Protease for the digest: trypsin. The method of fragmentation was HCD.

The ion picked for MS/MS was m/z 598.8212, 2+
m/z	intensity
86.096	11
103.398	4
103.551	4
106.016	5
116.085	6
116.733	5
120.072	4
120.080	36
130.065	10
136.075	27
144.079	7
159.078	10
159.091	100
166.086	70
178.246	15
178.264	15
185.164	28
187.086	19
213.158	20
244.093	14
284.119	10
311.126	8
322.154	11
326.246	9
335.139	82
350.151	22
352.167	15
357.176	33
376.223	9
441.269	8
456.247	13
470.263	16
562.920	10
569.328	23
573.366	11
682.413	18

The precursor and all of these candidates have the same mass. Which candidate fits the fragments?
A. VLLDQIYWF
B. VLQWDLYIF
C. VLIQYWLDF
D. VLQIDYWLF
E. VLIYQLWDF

Which one? A, VLLDQIYWF. Per candidate, the matched b and y ions number 7 for A, 2 for B, 3 for C, 3 for D and 3 for E.

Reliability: 0.99
Fragment ions:
159.091 → W immonium
166.086 → y1
120.080 → F immonium
357.176 → int(LDQ)
185.164 → a2
136.075 → Y immonium
569.328 → b5
350.151 → int(YW)
213.158 → b2
682.413 → b6
470.263 → int(LLDQ)
352.167 → y2
244.093 → int(DQ)
322.154 → int(YW-CO)
86.096 → L/I immonium
326.246 → b3
441.269 → b4